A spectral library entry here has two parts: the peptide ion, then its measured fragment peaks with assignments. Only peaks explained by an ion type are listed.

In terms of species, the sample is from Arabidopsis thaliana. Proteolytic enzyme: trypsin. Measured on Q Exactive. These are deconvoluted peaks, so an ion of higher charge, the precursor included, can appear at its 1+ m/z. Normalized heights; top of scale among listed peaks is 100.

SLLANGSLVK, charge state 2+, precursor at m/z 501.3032
129.1017 4 y1-H2O
130.0858 2 y1-NH3
147.1120 4 y1
157.1327 4 internal LA-CO
173.1276 100 a2
185.1279 6 internal LA
201.1222 53 b2
246.1798 6 y2
314.2066 10 b3
359.2636 6 y3
372.1845 2 internal NGSL
401.2450 2 y8++
446.2953 3 y4
503.3165 11 y5
538.2958 3 b6-H2O
556.3047 1 b6
600.3328 2 y6-NH3
617.3582 45 y6
670.3850 2 y7-H2O
688.3946 80 y7
801.4786 85 y8
Est. probability: 0.99

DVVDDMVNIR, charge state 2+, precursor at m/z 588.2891
175.1184 7 y1
187.1071 71 a2
215.1019 40 b2
314.1694 2 b3
330.1274 7 internal VDD
385.2169 1 y3-NH3
402.2448 14 y3
461.1705 2 internal VDDM
501.3135 16 y4
632.3523 35 y5
747.3784 51 y6
844.3920 2 y7-H2O
862.4061 100 y7
943.4657 1 y8-H2O
961.4735 96 y8
Est. probability: 0.99

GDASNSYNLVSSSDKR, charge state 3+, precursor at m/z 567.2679
136.0759 4 Imm-Y
173.0558 10 b2
175.1193 4 y1
244.0917 8 b3
278.1131 8 internal YN
289.1140 4 internal SNS
303.2137 38 y2
503.2688 6 y9++
584.8008 19 y10++
679.3359 100 y6
728.8562 10 y13++
764.3725 9 y14++
778.4030 54 y7
891.4955 11 y8
1005.5314 22 y9
1255.6285 26 y11
1369.6675 46 y12
1438.6801 13 y13-H2O
Est. probability: 0.99